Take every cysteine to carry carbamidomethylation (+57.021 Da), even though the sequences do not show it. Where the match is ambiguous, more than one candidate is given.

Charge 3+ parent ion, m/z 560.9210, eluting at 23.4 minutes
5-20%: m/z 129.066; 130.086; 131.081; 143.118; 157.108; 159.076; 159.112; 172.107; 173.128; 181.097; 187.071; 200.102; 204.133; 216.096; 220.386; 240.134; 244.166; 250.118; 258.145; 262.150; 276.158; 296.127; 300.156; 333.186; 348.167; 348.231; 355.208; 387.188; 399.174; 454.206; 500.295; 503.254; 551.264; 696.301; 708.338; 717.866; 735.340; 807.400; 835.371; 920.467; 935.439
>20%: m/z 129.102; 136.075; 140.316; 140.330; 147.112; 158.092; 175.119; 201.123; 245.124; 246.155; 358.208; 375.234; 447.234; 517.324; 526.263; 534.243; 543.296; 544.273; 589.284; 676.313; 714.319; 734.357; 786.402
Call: SAGHTPYYQSPTDEK - high, 99%
Formula: C73H105N19O27
Calculated mass: 1679.7427 Da
Explained intensity: 25%
Backbone bonds with an ion: 9 of 14
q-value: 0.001
From protein: Microtubule-associated protein 1B (MAP1B, P46821)
Residues: 1330-1344
Taxon: Homo sapiens
Observed mass: 1679.741 Da
Cleavage: one end was not made by the enzyme
Residues the ladder does not order: S1-A2, H4-T5, Y8-Q9, P11-D13
Fragment matches: y(1) +K = 147.112, y(2) +E = 276.158, y(5) +PTD = 589.284, y(6) +S = 676.313, b(2) +SA = 159.076, b(3) +G = 216.096, b(5) +HT = 454.206, b(6) +P = 551.264, b(7) +Y = 714.319, y(1)-H2O = 129.102, y(1)-NH3 = 130.086, y(2)-H2O = 258.145, b(7)-H2O = 696.301, a(2) = 131.081, Imm-Y = 136.075

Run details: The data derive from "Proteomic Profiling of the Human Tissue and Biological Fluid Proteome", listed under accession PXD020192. The biological material was derived from Homo sapiens. Sample details: material: frontal cortex; clinical group: normal. For digestion, trypsin was used. Which instrument and fragmentation? Q Exactive HF and HCD.